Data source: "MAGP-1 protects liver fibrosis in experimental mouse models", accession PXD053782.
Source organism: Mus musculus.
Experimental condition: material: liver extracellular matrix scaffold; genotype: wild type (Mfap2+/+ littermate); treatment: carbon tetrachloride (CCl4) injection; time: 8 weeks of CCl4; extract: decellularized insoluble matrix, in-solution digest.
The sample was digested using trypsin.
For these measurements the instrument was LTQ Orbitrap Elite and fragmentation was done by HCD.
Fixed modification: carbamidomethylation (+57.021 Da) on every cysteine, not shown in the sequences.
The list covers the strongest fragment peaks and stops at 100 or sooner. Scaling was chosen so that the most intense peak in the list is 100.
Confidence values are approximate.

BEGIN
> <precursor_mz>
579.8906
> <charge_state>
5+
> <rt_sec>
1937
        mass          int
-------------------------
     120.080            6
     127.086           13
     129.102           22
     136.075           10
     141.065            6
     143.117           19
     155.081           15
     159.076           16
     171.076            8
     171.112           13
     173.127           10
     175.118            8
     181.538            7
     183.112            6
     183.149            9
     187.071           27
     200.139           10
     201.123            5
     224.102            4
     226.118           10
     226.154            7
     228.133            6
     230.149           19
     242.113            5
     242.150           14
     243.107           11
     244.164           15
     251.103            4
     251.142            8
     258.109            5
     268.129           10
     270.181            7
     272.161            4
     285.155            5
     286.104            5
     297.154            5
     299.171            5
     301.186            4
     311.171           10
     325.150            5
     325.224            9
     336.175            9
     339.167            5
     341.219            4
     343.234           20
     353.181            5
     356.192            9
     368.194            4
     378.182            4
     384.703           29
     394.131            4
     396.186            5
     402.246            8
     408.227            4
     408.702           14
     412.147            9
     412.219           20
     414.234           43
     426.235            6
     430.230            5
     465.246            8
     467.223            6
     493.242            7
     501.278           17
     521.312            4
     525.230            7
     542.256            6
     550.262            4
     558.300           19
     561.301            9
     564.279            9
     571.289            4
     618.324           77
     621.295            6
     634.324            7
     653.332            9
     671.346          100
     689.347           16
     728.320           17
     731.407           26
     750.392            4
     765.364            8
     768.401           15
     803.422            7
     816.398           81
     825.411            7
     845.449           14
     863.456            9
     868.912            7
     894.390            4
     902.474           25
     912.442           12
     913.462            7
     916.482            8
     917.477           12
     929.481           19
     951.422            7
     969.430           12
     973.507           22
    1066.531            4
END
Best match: GLTGPIGPP[Oxidation]GPAGAP[Oxidation]GDKGEAGPSGPP[Oxidation]GPTGAR
ID confidence: 35%
Peak identities:
671.346 y7
384.703 y8^2
143.117 a2
558.300 y6
501.278 y5
244.164 a3
768.401 y8
845.449 b10-H2O
171.112 b2
912.442 y10
311.171 b4-H2O
226.118 internal-GPA
268.129 internal-GPP[Oxidation]
336.175 y7^2
653.332 y7-H2O
863.456 b10
175.118 y1
251.142 y5^2
493.242 internal-PP[Oxidation]GPAG
868.912 y19^2
825.411 y9
426.235 b5
467.223 internal-P[Oxidation]GPAGA
325.150 internal-GPP[Oxidation]G
297.154 internal-PAGA
339.167 internal-P[Oxidation]GPA
396.186 internal-P[Oxidation]GPAG
286.104 internal-P[Oxidation]GD
242.113 internal-GAP[Oxidation]
258.109 internal-GEA
408.227 b5-H2O
750.392 y8-H2O
1066.531 y12
521.312 b6-H2O
272.161 b3